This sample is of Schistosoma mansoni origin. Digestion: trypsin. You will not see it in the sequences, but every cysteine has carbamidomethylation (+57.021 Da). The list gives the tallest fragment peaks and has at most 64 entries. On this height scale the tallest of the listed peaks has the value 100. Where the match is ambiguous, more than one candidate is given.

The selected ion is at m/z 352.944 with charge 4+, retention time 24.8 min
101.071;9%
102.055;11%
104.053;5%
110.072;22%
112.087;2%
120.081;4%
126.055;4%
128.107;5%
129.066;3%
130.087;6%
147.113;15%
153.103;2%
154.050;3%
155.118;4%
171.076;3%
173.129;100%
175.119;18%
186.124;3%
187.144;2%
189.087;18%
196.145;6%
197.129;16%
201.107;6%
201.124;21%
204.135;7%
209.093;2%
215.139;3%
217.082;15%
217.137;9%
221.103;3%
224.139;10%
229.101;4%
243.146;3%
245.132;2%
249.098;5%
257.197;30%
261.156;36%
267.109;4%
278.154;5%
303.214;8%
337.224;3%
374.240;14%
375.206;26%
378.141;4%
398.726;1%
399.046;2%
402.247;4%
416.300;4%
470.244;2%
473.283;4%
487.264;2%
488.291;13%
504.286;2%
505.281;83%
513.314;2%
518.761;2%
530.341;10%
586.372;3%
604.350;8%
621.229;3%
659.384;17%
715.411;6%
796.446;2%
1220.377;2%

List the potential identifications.
QLIEEHENLKR, 99%

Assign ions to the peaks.
110.07 (imm. H) | 175.12 (y1) | 659.38 (y5) | 102.06 (imm. E) | 530.34 (y4) | 224.14 (b2-H2O) | 101.07 (a1) | 303.21 (y2) | 416.30 (y3) | 337.22 (b3-H2O) | 513.31 (y4-NH3) | 518.76 (y8-H2O(2+)) | 112.09 (imm. R-NH3) | 796.45 (y6) | 398.73 (y6(2+))
Probable co-eluting peptide: TVMIGGK, charge 2, m/z 353.20; its peaks: 147.11 (y1) | 201.12 (b2) | 204.14 (y2) | 261.16 (y3) | 374.24 (y4) | 505.28 (y5) | 604.35 (y6)